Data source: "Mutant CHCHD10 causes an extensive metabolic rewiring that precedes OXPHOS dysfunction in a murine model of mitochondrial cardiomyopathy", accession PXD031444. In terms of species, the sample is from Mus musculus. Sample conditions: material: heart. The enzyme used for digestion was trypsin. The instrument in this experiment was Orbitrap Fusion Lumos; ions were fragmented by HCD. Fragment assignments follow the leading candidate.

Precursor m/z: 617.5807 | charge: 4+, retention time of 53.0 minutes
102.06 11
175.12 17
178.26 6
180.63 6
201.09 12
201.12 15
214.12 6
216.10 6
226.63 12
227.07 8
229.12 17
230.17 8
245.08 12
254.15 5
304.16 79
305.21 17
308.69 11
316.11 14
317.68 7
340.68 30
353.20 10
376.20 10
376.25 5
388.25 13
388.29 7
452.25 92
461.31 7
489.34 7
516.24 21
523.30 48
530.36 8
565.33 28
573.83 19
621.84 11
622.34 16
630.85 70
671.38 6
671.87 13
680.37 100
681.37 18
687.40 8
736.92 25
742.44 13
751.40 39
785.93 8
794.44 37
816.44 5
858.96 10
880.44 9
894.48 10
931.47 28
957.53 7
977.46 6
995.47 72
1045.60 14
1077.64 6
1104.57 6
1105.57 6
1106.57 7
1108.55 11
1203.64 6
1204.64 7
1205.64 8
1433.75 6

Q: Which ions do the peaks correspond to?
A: 102.06 Imm-E, 175.12 y1, 201.09 internal AE, 201.12 internal LD-CO, 214.12 internal VN, 216.10 internal NT, 227.07 internal ED-H2O, 229.12 internal LD, 245.08 internal ED, 304.16 y2, 305.21 intact tag, 316.11 internal DAE, 452.25 b1, 516.24 y4, 523.30 y6^2+, 530.36 internal PK[TMTpro], 565.33 b2, 573.83 y7^2+, 621.84 y8-H2O^2+, 622.34 y8-NH3^2+, 630.85 y8^2+, 671.38 y9-H2O^2+, 671.87 y9-NH3^2+, 687.40 b4-CH4SO, 736.92 y10^2+, 742.44 internal PK[TMTpro]PD, 751.40 b4, 785.93 y11-NH3^2+, 794.44 y11^2+, 816.44 b5-CH4SO, 858.96 y12^2+, 880.44 b5, 894.48 y13^2+, 931.47 b6-CH4SO, 977.46 b6-H2O, 995.47 b6, 1045.60 y6, 1108.55 b7

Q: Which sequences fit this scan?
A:
- [TMTpro]-M[Oxidation]LDAEDIVNTPK[TMTpro]PDER (confidence 0.99)

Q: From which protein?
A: Alpha-actinin-2 (Actn2, Q9JI91), residues 228 to 243.

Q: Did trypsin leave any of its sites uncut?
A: None present.

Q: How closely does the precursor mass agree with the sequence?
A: Taking 617.5803 as the calculated m/z, the error equals +0.6 ppm.

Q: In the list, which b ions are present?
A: b1, b2, b4, b5, b6 and b7.